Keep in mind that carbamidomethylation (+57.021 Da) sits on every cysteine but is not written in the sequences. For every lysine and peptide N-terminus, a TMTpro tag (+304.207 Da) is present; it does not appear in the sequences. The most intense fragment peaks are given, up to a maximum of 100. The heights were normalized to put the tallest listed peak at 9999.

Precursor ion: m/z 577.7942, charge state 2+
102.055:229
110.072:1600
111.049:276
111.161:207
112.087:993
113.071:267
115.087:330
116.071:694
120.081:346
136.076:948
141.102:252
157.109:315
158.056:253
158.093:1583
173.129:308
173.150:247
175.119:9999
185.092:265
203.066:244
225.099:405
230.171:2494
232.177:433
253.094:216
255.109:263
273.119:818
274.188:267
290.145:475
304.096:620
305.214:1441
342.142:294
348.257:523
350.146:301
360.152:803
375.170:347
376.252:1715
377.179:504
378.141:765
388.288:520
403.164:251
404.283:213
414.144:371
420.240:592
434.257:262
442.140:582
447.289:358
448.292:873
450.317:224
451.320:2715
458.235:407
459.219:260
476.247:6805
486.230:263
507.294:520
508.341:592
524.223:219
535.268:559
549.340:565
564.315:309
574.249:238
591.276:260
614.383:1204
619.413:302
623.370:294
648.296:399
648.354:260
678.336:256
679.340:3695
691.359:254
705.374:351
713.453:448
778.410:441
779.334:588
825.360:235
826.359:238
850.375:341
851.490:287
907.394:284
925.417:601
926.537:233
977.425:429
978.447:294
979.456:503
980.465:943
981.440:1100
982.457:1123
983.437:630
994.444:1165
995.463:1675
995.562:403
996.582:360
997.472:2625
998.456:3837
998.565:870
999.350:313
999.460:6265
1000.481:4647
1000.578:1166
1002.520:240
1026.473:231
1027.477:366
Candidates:
1. AMGDVSDR - near certain, 99%
PTMs: only the fixed ones | Elemental formula: C40[13C]7H80N12[15N]2O17S | Precursor mass error: +1.4 ppm | Explained intensity: 39% | Neutral mass: 1153.574 Da | Residues the ladder does not order: none
Peak identities: 112.09: R-17 immonium, 157.11: y1-18, 158.09: y1-17, 175.12: y1, 273.12: y2-17, 290.15: y2, 304.10: int(MGD), 305.21: intact tag, 348.26: a1, 360.15: y3-17, 376.25: b1, 377.18: y3, 403.16: int(MGDV), 458.24: y4-18, 459.22: y4-17, 476.25: y4, 507.29: b2, 564.32: b3, 574.25: y5-17, 591.28: y5, 648.30: y6, 679.34: b4, 778.41: b5, 779.33: y7, 980.47: b7

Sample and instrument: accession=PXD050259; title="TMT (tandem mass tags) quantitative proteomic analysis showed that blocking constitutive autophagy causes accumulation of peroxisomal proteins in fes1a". Taxonomy: Arabidopsis thaliana. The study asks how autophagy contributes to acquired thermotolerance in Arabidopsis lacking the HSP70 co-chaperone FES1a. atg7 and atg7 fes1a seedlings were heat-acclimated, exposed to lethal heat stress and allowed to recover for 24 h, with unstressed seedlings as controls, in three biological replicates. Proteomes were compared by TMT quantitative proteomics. The proteins underwent trypsin digestion. The instrument in this experiment was Q Exactive HF; ions were fragmented by HCD.